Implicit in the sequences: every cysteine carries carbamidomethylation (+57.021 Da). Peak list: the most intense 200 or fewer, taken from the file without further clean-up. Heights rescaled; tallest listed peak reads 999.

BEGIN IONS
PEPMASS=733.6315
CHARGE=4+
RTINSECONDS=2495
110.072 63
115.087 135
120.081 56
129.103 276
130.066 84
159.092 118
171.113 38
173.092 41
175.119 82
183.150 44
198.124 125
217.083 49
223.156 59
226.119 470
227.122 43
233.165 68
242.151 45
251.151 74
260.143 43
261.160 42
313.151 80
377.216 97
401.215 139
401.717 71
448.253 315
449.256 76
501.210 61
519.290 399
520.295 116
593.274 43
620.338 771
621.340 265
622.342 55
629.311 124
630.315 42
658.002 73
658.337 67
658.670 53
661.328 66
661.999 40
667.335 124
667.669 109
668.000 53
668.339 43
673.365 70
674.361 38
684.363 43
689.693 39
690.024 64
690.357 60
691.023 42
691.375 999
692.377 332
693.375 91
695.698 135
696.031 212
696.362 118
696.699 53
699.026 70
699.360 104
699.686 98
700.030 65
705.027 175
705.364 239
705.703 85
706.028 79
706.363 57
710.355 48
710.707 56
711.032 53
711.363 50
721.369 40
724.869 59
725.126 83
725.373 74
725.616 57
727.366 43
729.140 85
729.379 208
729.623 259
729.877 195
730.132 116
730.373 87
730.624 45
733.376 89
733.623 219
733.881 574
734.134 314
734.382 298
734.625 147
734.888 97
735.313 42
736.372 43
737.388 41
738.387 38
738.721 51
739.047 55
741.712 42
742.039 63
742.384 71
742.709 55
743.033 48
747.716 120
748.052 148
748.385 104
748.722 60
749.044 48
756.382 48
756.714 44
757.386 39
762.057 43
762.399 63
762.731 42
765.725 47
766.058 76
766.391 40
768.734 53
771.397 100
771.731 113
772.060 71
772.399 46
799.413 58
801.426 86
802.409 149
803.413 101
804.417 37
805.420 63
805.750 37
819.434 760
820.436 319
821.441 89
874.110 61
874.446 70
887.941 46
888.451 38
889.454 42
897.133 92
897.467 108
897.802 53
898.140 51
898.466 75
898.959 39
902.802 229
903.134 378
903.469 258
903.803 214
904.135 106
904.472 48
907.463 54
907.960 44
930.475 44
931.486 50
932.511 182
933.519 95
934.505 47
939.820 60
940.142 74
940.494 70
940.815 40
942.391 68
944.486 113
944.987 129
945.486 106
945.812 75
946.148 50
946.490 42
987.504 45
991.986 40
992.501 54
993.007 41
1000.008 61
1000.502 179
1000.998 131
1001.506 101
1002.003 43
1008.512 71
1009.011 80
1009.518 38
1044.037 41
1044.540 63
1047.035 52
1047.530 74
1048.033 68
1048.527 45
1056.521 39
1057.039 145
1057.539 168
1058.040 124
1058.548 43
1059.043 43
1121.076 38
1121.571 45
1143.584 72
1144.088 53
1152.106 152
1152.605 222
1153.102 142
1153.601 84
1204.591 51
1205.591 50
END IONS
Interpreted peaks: {"159.09": "imm W", "173.09": "int AT", "175.12": "y_1", "198.12": "a_2", "226.12": "b_2", "227.12": "b_2 iso1", "242.15": "int LQ", "260.14": "int MK", "313.15": "b_3", "377.22": "y_3", "401.22": "y_8-H2O 2+", "401.72": "y_8-H2O 2+ iso1", "448.25": "y_4", "449.26": "y_4 iso1", "501.21": "b_5", "519.29": "y_5", "520.30": "y_5 iso1", "620.34": "y_6", "621.34": "y_6 iso1", "622.34": "y_6 iso2", "629.31": "b_6", "630.32": "b_6 iso1", "667.34": "b_18 3+", "667.67": "b_18 3+ iso1", "668.00": "b_18 3+ iso2", "668.34": "b_18 3+ iso3", "673.37": "y_7-H2O", "691.38": "y_7", "692.38": "y_7 iso1", "693.38": "y_7 iso2", "705.03": "b_19 3+", "705.36": "b_19 3+ iso1", "705.70": "b_19 3+ iso2", "729.38": "parent-NH3 4+", "729.62": "parent-NH3 4+ iso1", "729.88": "parent-NH3 4+ iso2", "730.13": "parent-NH3 4+ iso3", "747.72": "b_20 3+", "748.05": "b_20 3+ iso1", "748.39": "b_20 3+ iso2", "748.72": "b_20 3+ iso3", "771.40": "b_14 2+", "801.43": "y_8-H2O", "802.41": "y_8-NH3", "803.41": "y_8-NH3 iso1", "804.42": "y_8-NH3 iso2", "819.43": "y_8", "820.44": "y_8 iso1", "821.44": "y_8 iso2", "902.80": "y_25 3+", "903.13": "y_25 3+ iso1", "903.47": "y_25 3+ iso2", "903.80": "y_25 3+ iso3", "907.46": "b_17 2+", "907.96": "b_17 2+ iso1", "932.51": "y_9", "933.52": "y_9 iso1", "940.49": "b_9", "987.50": "y_18-H2O 2+", "991.99": "b_18-NH3 2+", "1000.50": "b_18 2+", "1001.00": "b_18 2+ iso1", "1001.51": "b_18 2+ iso2", "1002.00": "b_18 2+ iso3", "1047.04": "y_19 2+", "1047.53": "y_19 2+ iso1", "1048.03": "y_19 2+ iso2", "1048.53": "y_19 2+ iso3", "1057.04": "b_19 2+", "1057.54": "b_19 2+ iso1", "1058.04": "b_19 2+ iso2", "1058.55": "b_19 2+ iso3", "1121.08": "b_20 2+", "1121.57": "b_20 2+ iso1", "1143.58": "y_21-NH3 2+", "1144.09": "y_21-NH3 2+ iso1", "1152.11": "y_21 2+", "1152.61": "y_21 2+ iso1", "1153.10": "y_21 2+ iso2", "1153.60": "y_21 2+ iso3"}
Call: PQSGMKPLTEGMRKNGTWLQATAATTR
Est. probability: 99%
Modified residues: none; Formula: C124H207N39O39S2; Calculated mass: 2930.4855 Da; Bond coverage: 16 of 26; Protein: Diphthine methyltransferase (DPH7, Q9BTV6); Residues: 392-418; Protein's organism: Homo sapiens; Precursor neutral mass: 2930.497 Da; Stretches of unproven order: P1-Q2, G4-M5, P7-L8, E10-K14, N15-T17

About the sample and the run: Species: Homo sapiens. The peptides come from proteins digested with trypsin. The fragments were produced by HCD.